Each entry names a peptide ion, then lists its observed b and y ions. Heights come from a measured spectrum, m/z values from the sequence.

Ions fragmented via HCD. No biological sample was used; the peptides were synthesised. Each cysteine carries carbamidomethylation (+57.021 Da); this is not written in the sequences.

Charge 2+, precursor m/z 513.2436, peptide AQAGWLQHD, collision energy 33
(200.1030 92) = b2,
(271.1037 100) = y2,
(271.1401 13) = b3,
(328.1616 3) = b4,
(349.6665 2) = y5^2+,
(399.1623 22) = y3,
(512.2463 35) = y4,
(514.2408 2) = b5,
(698.3256 16) = y5,
(755.3471 40) = y6,
(826.3842 85) = y7

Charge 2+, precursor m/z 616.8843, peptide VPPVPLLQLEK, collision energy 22
(197.1284 34) = b2,
(294.1812 2) = b3,
(393.2496 10) = b4,
(420.7631 2) = y7^2+,
(518.8237 8) = y9^2+,
(567.3501 100) = y10^2+,
(840.5189 18) = y7,
(939.5873 1) = y8,
(1036.6401 56) = y9

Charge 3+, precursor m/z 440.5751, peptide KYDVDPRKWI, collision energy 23
(350.2187 100) = y5^2+,
(596.3115 3) = y9^2+,
(621.2878 26) = b5

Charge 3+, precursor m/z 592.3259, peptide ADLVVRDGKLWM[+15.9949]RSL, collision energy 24
(132.1019 5) = y1,
(187.0713 20) = b2,
(300.1554 32) = b3,
(354.6785 7) = y5^2+,
(375.2350 5) = y3,
(399.2238 15) = b4,
(411.2206 27) = y6^2+,
(475.2680 5) = y7^2+,
(477.7720 7) = b9^2+,
(503.7787 100) = y8^2+,
(522.2704 17) = y4,
(534.3140 41) = b10^2+,
(561.2922 5) = y9^2+,
(627.3537 7) = b11^2+,
(639.3428 12) = y10^2+,
(688.8770 51) = y11^2+,
(708.3497 44) = y5,
(738.4112 59) = y12^2+,
(769.4203 44) = b7,
(794.9532 37) = y13^2+,
(821.4338 27) = y6,
(822.4379 7) = b14^2+,
(826.4418 5) = b8,
(852.4667 12) = y14^2+,
(954.5367 20) = b9

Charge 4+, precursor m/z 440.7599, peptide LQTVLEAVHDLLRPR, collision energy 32
(175.1190 3) = y1,
(242.1499 16) = b2,
(272.1717 8) = y2,
(302.8471 5) = y7^3+,
(327.7241 10) = y5^2+,
(335.8699 1) = y8^3+,
(343.1976 3) = b3,
(359.5490 3) = y9^3+,
(385.2376 7) = y6^2+,
(402.5632 1) = y10^3+,
(440.2578 6) = y11^3+,
(453.7670 33) = y7^2+,
(503.3012 19) = y8^2+,
(538.8198 63) = y9^2+,
(541.3569 2) = y4,
(603.3411 68) = y10^2+,
(654.4410 11) = y5,
(659.8831 100) = y11^2+,
(709.4174 12) = y12^2+,
(759.9412 3) = y13^2+,
(769.4679 5) = y6,
(906.5268 2) = y7

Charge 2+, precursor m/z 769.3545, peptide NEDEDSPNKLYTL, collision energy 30
(132.1019 18) = y1,
(233.1496 100) = y2,
(244.0928 50) = b2,
(359.1198 25) = b3,
(396.2129 6) = y3,
(488.1623 7) = b4,
(515.2096 8) = b9^2+,
(571.7516 7) = b10^2+,
(603.1893 9) = b5,
(637.3920 5) = y5,
(690.2213 11) = b6,
(703.8071 5) = b12^2+,
(712.3330 6) = y12^2+,
(848.4876 22) = y7,
(901.3170 4) = b8,
(935.5197 11) = y8,
(1029.4120 14) = b9,
(1050.5466 5) = y9,
(1142.4960 39) = b10,
(1179.5892 7) = y10,
(1294.6161 13) = y11,
(1305.5593 30) = b11